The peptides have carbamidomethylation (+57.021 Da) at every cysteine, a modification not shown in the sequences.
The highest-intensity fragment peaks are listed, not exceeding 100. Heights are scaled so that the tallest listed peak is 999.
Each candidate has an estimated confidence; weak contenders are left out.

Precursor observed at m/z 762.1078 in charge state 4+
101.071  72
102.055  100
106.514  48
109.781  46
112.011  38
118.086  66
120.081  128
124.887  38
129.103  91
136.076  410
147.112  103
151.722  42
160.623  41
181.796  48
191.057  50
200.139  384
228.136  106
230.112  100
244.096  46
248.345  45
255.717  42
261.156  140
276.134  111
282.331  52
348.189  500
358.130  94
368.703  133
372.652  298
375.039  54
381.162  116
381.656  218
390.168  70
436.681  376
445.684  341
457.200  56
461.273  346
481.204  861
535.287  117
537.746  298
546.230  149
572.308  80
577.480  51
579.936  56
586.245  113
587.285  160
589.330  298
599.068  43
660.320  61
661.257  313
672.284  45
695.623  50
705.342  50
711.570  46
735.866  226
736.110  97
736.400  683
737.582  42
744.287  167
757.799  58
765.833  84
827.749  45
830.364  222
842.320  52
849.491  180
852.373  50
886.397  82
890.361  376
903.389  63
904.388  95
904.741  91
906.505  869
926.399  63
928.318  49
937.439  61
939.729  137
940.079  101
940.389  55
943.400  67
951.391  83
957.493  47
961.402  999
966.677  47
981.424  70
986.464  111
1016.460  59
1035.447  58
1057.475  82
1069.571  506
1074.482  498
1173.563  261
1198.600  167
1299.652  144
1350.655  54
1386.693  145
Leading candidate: HTSGYDTQAIVENNESTEYGLFQISNK
Est. probability: 99%
PTMs: none | Elemental formula: C131H197N35O49 | Precursor mass error: +0.7 ppm | Matched intensity: 74% | Backbone bonds with an ion: 20 of 26 | From protein: Alpha-lactalbumin (LALBA, P00709) | Observed mass: 3044.402 Da | Stretches of unproven order: H1-Y5, E12-N14
Assigned peaks: 101.071 [Q immonium], 102.055 [E immonium], 120.081 [F immonium], 129.103 [y1-H2O], 136.076 [Y immonium], 147.112 [y1], 230.112 [int TQ], 261.156 [y2], 276.134 [int FQ], 348.189 [y3], 368.703 [y6 2+], 372.652 [b7-H2O 2+], 381.656 [b7 2+], 436.681 [b8-H2O 2+], 445.684 [b8 2+], 461.273 [y4], 481.204 [b9 2+], 535.287 [y9 2+], 537.746 [b10 2+], 546.230 [b5], 572.308 [y5-NH3], 587.285 [b11 2+], 589.330 [y5], 661.257 [b6], 736.400 [y6], 744.287 [b7-H2O], 765.833 [b14 2+], 830.364 [b15 2+], 849.491 [y7], 890.361 [b8], 906.505 [y8], 943.400 [b9-H2O], 961.402 [b9], 986.464 [y17 2+], 1069.571 [y9], 1074.482 [b10], 1173.563 [b11], 1198.600 [y10], 1299.652 [y11], 1386.693 [y12]

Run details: Sampled organism(s): Homo sapiens. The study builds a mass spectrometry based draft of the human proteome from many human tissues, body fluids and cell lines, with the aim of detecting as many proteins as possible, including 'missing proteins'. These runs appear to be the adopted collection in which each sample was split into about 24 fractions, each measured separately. Ions fragmented via HCD.